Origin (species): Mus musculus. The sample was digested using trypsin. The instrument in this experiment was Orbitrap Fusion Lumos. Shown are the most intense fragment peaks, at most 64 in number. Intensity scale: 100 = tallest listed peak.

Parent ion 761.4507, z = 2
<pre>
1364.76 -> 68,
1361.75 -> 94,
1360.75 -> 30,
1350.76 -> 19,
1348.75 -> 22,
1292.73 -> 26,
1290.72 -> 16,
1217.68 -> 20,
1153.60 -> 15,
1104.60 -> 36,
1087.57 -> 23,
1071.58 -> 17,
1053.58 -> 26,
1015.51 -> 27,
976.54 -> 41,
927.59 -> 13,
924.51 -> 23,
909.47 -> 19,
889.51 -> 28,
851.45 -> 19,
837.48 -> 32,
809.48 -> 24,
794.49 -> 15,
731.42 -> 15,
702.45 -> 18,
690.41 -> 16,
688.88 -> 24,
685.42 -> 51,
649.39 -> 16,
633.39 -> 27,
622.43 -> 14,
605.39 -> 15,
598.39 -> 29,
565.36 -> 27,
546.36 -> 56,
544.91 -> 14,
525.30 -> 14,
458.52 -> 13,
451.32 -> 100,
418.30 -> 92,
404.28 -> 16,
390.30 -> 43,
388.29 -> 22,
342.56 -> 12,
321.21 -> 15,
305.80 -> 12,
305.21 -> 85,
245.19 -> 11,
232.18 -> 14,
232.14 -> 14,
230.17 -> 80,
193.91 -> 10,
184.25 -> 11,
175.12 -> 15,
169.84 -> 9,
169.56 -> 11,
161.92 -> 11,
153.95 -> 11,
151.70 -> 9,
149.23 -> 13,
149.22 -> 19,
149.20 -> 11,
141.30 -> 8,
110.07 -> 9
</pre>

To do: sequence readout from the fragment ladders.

Given a precursor m/z of 761.4507 and a charge of 2+, the neutral mass equals 1520.887 Da.

The y series goes from the C-terminus, and its starting value is water plus a proton (19.018):
y1 451.32: +432.30 = K(+304.21)
y2 598.39: +147.07 = F
y3 685.42: +87.03 = S
y5 889.51: +204.09 = a gap (could be F + G, in either order)
y6 976.54: +87.03 = S
y7 1104.60: +128.06 = Q
Remaining mass between the last y ion and MH+: 417.29 = L/I with the terminal +304.21

Series: b; read from: N-terminus; start: a proton (1.007):
b1 418.30: +417.29 = L/I with the terminal +304.21
b2 546.36: +128.06 = Q
b3 633.39: +87.03 = S
b4 690.41: +57.02 = G
b5 837.48: +147.07 = F
b6 924.51: +87.03 = S
b7 1071.58: +147.07 = F
From the last b ion up to MH+ less water: 432.30 = K(+304.21)

Assigned peptide (+304.21)-IQSGFSFK(+304.21), theoretical mass 1520.885 Da. These steps cannot tell L from I.

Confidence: firm
Interpreted peaks:
- 305.21: tag ion
- 390.30: a1
- 418.30: b1
- 451.32: y1
- 546.36: b2
- 598.39: y2
- 605.39: a3
- 633.39: b3
- 685.42: y3
- 690.41: b4
- 809.48: a5
- 837.48: b5
- 889.51: y5
- 924.51: b6
- 976.54: y6
- 1071.58: b7
- 1087.57: y7-NH3
- 1104.60: y7